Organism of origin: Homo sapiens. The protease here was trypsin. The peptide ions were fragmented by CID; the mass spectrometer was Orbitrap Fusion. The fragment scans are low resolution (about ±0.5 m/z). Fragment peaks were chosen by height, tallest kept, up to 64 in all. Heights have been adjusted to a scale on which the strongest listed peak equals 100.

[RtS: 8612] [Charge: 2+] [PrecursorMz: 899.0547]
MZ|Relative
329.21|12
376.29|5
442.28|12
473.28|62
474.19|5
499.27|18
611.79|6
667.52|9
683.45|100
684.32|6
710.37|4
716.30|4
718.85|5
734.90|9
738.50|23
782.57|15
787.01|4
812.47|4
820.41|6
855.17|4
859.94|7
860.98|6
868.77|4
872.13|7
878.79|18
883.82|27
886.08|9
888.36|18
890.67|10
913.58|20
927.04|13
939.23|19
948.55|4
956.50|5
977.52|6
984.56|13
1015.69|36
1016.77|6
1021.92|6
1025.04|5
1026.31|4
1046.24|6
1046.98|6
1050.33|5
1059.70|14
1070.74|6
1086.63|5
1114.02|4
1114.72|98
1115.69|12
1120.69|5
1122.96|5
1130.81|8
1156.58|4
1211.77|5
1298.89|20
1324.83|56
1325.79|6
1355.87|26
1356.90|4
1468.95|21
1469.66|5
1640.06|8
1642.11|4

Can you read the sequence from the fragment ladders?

The precursor ion at m/z 899.0547 carries charge 2+, so its neutral mass is 1796.095 Da.

y series from the C-terminal end, starting value H2O + H+ (19.018):
y1 376.29: +357.27 = K(+229.16)
y2 473.28: +96.99 = P
y4 683.45: +210.17 = tentatively L/I + P, order unknown
y5 782.57: +99.12 = V
y7 1059.70: +277.13 = tentatively N + Y, order unknown
y8 1130.81: +71.11 = A
y10 1298.89: +168.08 = tentatively A + P, order unknown
y11 1355.87: +56.98 = G
y12 1468.95: +113.08 = L/I
Going from the last y ion to the whole peptide (MH+): 328.15 = V with the terminal +229.16

Start at 1.007 (a proton) and follow the b series from the N-terminus:
b1 329.21: +328.20 = V with the terminal +229.16
b2 442.28: +113.07 = L/I
b3 499.27: +56.99 = G
b5 667.52: +168.25 = tentatively A + P, order unknown
b6 738.50: +70.98 = A
b8 1015.69: +277.19 = tentatively N + Y, order unknown
b9 1114.72: +99.03 = V
b10 1211.77: +97.05 = P
b11 1324.83: +113.06 = L/I
Spacing between the final b ion and MH+ minus water: 454.26 = tentatively K(+229.16) + P, order unknown

The steps fix (+229.16)-VLG<gap 168.25>A<gap 277.19>VPLPK(+229.16), where a mass stands for residues that they leave open. Read L as L or I.

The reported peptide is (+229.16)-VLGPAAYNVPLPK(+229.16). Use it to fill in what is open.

The gap of 168.25 is PA, calculated 168.090.
The gap of 277.19 is YN, calculated 277.106.
Whole peptide: calculated 1796.097 Da, measured 1796.095.

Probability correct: 99%
Assigned peaks: b1 at 329.21 | y1 at 376.29 | b2 at 442.28 | y2 at 473.28 | y2+i at 474.19 | b3 at 499.27 | b5 at 667.52 | y4 at 683.45 | y4+i at 684.32 | y12^2 at 734.90 | b6 at 738.50 | y5 at 782.57 | b8 at 1015.69 | b8+i at 1016.77 | y7 at 1059.70 | a9 at 1086.63 | b9 at 1114.72 | b9+i at 1115.69 | y8 at 1130.81 | b10 at 1211.77 | y10 at 1298.89 | b11 at 1324.83 | b11+i at 1325.79 | y11 at 1355.87 | y11+i at 1356.90 | y12 at 1468.95